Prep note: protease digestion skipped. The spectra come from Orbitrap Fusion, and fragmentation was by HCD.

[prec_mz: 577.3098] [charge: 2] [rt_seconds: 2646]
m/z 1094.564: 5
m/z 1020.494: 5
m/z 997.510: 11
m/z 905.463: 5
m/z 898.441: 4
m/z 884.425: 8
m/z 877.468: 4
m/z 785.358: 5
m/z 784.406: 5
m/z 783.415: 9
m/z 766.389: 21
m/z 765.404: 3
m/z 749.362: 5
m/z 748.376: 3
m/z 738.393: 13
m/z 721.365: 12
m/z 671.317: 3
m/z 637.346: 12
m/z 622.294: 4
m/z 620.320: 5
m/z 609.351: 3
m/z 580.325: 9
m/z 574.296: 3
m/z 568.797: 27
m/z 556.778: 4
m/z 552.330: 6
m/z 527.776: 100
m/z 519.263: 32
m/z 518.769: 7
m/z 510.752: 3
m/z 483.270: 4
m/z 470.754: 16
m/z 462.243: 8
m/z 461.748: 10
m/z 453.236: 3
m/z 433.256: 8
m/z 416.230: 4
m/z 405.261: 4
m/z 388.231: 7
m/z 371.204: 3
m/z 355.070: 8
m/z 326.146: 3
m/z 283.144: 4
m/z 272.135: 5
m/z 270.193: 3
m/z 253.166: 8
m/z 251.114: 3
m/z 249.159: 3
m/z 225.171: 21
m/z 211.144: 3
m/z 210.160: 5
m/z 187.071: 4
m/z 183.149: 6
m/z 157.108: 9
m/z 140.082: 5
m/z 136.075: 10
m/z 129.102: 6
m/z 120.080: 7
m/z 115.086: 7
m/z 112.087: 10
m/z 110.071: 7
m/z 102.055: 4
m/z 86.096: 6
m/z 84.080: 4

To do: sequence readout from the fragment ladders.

For precursor m/z 577.3098 and charge 2+: neutral mass 1152.605 Da.

y series, read from the C-terminus, starting from water plus a proton (19.018):
y(n) 388.231: +369.213 = a gap (residues unknown)
y(n) 574.296: +186.065 = possibly W, or A + D, or E + G (order not shown)
y(n) 721.365: +147.069 = F
y(n) 884.425: +163.060 = Y
y(n) 997.510: +113.085 = L/I
MH+ exceeds the last y ion by 156.10, corresponding to R

b ladder from the N-terminus, baseline proton = 1.007:
b2 270.193: +269.186 = possibly L/I + R (order not shown)
b3 433.256: +163.063 = Y
b4 580.325: +147.069 = F
b5 637.346: +57.021 = G
b6 766.389: +129.043 = E
MH+ minus water minus the last b ion: 369.21 = a gap (residues unknown)

Reading, N- to C-terminus: RLYFGE<gap 369.213> (unresolved stretches are given as masses). Leu and Ile weigh the same, so both are written L.

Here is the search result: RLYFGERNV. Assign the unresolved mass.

- RNV: calculated 369.212, observed 369.213
Total: 1152.604 Da calculated, 1152.605 Da from the precursor.

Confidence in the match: 99%
Assignments:
y3 388.231
y5 574.296
y6 721.365
y7 884.425
y8 997.510
b2 270.193
b3 433.256
b4 580.325
b5 637.346
b6 766.389
b7²⁺ 461.748
b8²⁺ 518.769
y3-NH3 371.204
b2-NH3 253.166
b3-NH3 416.230
b5-NH3 620.320
b6-H2O 748.376
b6-NH3 749.362
b7-NH3 905.463
b7-NH3²⁺ 453.236
a3 405.261
a4 552.330
a5 609.351
a6 738.393
precursor-NH3²⁺ 568.797
Imm-L/I 86.096
Imm-E 102.055
Imm-R-NH3 112.087
Imm-F 120.080
Imm-Y 136.075